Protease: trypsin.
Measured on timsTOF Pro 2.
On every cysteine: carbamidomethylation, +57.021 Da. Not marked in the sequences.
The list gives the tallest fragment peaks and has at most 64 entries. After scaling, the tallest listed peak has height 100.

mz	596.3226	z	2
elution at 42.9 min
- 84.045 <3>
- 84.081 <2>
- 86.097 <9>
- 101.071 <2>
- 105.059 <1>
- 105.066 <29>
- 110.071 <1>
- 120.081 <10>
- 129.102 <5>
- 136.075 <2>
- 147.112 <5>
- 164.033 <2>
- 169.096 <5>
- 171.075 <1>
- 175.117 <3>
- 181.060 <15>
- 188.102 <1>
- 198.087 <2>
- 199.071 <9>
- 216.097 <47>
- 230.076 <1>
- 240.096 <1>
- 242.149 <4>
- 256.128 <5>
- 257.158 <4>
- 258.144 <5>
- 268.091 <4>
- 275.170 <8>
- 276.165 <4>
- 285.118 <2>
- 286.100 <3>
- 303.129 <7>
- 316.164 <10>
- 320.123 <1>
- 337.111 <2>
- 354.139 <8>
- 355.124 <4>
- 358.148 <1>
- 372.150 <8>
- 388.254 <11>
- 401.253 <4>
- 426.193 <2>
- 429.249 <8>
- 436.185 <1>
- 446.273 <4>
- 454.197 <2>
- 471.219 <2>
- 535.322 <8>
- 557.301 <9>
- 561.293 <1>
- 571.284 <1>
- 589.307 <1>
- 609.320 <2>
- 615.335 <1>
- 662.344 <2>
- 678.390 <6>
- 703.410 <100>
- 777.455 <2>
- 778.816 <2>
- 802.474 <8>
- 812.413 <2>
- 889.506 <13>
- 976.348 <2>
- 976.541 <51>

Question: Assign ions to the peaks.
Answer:
  147.112 y1
  275.170 y2
  388.254 y3
  535.322 y4
  703.410 y6
  802.474 y7
  889.506 y8
  976.541 y9
  216.097 b2
  303.129 b3
  129.102 y1-H2O
  257.158 y2-H2O
  258.144 y2-NH3
  198.087 b2-H2O
  199.071 b2-NH3
  285.118 b3-H2O
  286.100 b3-NH3
  372.150 b4-H2O
  471.219 b5-H2O
  188.102 a2
  169.096 int(PA)
  242.149 int(LQ)
  316.164 int(PAF)
  429.249 int(PAFL)
  84.045 imm Q-NH3
  84.081 imm K-NH3
  86.097 imm L/I
  101.071 imm Q
  120.081 imm F

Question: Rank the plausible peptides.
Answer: SQSSVPAFLQK (confidence 99%)

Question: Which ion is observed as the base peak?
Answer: m/z 703.410 represents y6, namely the last 6 residues (PAFLQK), charge 1+.

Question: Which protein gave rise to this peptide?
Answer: HSF-type DNA-binding domain-containing protein (GSPATT00032704001, A0BWD5), residues 6 to 16.